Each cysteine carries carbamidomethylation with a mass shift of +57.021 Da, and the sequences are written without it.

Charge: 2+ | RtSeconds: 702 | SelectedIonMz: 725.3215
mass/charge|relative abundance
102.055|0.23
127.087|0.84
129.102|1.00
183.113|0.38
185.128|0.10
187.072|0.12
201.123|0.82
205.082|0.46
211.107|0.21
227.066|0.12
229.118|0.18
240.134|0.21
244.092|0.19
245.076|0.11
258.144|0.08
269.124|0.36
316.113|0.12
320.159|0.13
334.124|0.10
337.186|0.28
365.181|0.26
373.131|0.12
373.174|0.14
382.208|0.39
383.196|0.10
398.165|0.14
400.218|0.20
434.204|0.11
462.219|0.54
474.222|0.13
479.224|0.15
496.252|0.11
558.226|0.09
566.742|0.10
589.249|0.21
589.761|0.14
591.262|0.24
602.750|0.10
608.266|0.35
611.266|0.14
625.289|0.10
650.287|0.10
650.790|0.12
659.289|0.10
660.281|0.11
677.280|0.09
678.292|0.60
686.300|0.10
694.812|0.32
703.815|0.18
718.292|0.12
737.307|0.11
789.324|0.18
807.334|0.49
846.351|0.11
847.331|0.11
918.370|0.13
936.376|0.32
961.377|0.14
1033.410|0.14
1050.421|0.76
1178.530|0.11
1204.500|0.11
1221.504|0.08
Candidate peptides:
- EVK[Carbamyl]NEESEKEDA, high, 95%
Modified residues: carbamylation on K3; Molecular formula: C57H92N16O28; Explained intensity: 53%; Source protein: Large ribosomal subunit protein uL1m (MRPL1, Q9BYD6); Position in protein: 314-325; Taxon: Homo sapiens; Neutral mass: 1448.628 Da
Peak labels:
102.06  a1
187.07  y2-H2O
201.12  a2
205.08  y2
211.11  b2-H2O
227.07  int. ED-H2O
229.12  b2
240.13  int. EK-H2O
244.09  int. NE
245.08  int. ED
258.14  int. EK
316.11  y3-H2O
334.12  y3
373.13  int. NEE
382.21  b3-H2O
400.22  b3
462.22  y4
474.22  int. ESEK
496.25  b4-H2O
591.26  y5
602.75  y10-NH3 2+
611.27  y10 2+
625.29  b5-H2O
660.28  y6-H2O
678.29  y6
789.32  y7-H2O
807.33  y7
918.37  y8-H2O
936.38  y8
1050.42  y9
1204.50  y10-NH3

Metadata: The sample material stems from Homo sapiens. Experimental condition: strain: LoVo. Fragment ions were generated by HCD.